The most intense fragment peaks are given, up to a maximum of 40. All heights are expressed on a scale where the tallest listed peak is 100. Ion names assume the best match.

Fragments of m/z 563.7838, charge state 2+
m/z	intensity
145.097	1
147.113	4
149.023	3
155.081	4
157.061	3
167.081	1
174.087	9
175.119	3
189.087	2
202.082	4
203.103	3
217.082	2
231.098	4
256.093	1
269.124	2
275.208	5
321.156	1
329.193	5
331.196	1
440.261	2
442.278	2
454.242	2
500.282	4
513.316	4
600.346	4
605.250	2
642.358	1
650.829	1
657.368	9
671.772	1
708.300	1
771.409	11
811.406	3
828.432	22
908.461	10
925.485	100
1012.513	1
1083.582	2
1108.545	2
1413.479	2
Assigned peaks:
y(1) +R	175.119
y(3) +GP	329.193
y(4) +L	442.278
y(5) +A	513.316
y(6) +S	600.346
y(7) +G	657.368
y(8) +N	771.409
y(9) +G	828.432
y(10) +P	925.485
y(11) +S	1012.513
b(2) +NS	202.082
y(9)-NH3	811.406
y(10)-NH3	908.461
y(10)-H2O++	454.242
a(2)	174.087
internal-PG	155.081
internal-PGN	269.124
Peptide call: NSPGNGSALGPR, probability 0.99
Modifications: none
Molecular formula: C45H75N17O17
Calculated mass: 1125.5527 Da
Error: +0.3 ppm
Bond coverage: 10 of 11
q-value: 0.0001
Protein match: Traf2 and NCK-interacting protein kinase (Tnik, P83510)

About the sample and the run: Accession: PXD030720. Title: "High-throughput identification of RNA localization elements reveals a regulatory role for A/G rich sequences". The sample material stems from Mus musculus. Conditions of this sample: material: RNA pull-down eluate from differentiated neuronal cell lysate; extract: desthiobiotinylated RNA affinity purification. Enzyme used for proteolysis: trypsin. Spectra from Q Exactive HF. Multiply charged fragments may be listed at their singly charged m/z, since the data were charge-deconvoluted.